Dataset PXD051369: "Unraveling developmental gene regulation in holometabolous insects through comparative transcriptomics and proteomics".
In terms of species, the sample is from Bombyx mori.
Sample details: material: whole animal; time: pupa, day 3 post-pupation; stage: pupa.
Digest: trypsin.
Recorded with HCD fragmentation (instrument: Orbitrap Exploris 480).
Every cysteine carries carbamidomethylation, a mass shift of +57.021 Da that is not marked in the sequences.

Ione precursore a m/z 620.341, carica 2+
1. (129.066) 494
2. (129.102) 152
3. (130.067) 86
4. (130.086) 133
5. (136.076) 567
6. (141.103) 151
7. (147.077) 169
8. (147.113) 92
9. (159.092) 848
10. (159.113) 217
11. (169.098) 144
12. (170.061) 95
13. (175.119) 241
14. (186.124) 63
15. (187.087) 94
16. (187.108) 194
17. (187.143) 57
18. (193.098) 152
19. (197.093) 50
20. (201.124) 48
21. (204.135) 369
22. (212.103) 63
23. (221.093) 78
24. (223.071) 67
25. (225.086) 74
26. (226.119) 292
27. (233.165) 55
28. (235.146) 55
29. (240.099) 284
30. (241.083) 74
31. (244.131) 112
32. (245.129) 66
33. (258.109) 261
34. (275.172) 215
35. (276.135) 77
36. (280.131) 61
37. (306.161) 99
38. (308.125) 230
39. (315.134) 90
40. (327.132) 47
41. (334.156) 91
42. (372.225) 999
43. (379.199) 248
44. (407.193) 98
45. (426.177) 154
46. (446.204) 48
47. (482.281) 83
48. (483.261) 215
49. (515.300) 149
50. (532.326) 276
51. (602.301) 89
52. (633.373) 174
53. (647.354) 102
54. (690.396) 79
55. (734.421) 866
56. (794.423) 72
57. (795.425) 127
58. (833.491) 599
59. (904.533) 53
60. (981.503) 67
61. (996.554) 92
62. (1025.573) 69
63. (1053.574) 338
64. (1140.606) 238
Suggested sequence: VSGYVTTPFLR
Certainty: confident, 99%
Not ruled out: none
Modified residues: none; Molecular formula: C58H90N14O16; Intensity explained: 42%; Observed mass: 1238.667 Da; Order not fixed by the main ion series: P8-L10
Assigned peaks: 175.119 [y1]; 532.326 [y4]; 633.373 [y5]; 734.421 [y6]; 833.491 [y7]; 996.554 [y8]; 1053.574 [y9]; 1140.606 [y10]; 187.108 [b2]; 244.131 [b3]; 407.193 [b4]; 515.300 [y4-NH3]; 169.098 [b2-H2O]; 226.119 [b3-H2O]; 159.113 [a2]; 379.199 [a4]; 308.125 [SGY internal]; 136.076 [immonium Y]